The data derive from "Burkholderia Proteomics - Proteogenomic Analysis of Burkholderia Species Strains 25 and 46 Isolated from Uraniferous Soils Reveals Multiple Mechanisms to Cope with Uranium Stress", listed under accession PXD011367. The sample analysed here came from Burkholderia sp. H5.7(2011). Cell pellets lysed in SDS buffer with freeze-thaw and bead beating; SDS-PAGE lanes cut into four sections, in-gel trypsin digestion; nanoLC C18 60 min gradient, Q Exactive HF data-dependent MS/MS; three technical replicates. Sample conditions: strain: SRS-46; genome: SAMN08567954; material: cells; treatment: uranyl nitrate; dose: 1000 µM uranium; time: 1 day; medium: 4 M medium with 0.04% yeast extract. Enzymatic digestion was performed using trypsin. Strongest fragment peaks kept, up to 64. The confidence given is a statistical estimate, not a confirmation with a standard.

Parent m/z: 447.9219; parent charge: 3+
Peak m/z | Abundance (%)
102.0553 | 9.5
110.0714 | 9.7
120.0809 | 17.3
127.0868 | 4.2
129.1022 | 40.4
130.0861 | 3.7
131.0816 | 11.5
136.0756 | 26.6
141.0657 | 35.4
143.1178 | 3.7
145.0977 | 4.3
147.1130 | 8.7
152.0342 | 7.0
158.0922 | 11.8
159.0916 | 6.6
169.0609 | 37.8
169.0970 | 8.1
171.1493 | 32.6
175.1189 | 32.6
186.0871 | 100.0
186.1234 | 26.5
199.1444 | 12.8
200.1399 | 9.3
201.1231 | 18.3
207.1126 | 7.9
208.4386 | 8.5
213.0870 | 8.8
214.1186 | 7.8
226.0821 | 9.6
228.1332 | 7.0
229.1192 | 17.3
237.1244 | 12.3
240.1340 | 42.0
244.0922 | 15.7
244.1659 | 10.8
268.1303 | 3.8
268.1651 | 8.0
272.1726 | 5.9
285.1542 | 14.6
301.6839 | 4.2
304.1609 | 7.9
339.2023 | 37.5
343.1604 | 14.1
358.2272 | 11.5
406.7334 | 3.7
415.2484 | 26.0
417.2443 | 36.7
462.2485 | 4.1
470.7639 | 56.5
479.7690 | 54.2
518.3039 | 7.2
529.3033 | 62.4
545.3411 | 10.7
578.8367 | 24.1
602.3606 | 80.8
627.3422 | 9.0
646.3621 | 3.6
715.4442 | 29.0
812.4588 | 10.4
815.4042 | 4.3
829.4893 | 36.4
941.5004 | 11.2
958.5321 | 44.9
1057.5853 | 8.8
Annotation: 175.1189 is y1 +R, 304.1609 is y2 +E, 417.2443 is y3 +L, 545.3411 is y4 +K, 602.3606 is y5 +G, 301.6839 is y5 2+, 715.4442 is y6 +L, 358.2272 is y6 2+, 829.4893 is y7 +N, 415.2484 is y7 2+, 958.5321 is y8 +E, 479.7690 is y8 2+, 529.3033 is y9 2+ +V, 578.8367 is y10 2+ +V, 186.0871 is b2 +AN, 285.1542 is b3 +V, 812.4588 is y7-NH3, 406.7334 is y7-NH3 2+, 941.5004 is y8-NH3, 470.7639 is y8-H2O 2+, 627.3422 is y11-NH3 2+, 169.0609 is b2-NH3, 268.1303 is b3-NH3, 158.0922 is a2, 171.1493 is int VV-CO, 186.1234 is int GK, 199.1444 is int VV, 200.1399 is int NL-CO, 201.1231 is int VE-CO, 214.1186 is int NV, 226.0821 is int EN-H2O, 228.1332 is int NL, 229.1192 is int VE, 244.0922 is int EN, 343.1604 is int VEN, 102.0553 is Imm-E
Best match: ANVVENLGKLER
Assignment confidence: almost certain
Modifications: none | Calculated monoisotopic mass: 1340.7412 Da | Error: +2.0 ppm | Matched intensity: 72% | Cleavages seen: 10 of 11 | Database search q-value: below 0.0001 | Stretches of unproven order: A1-N2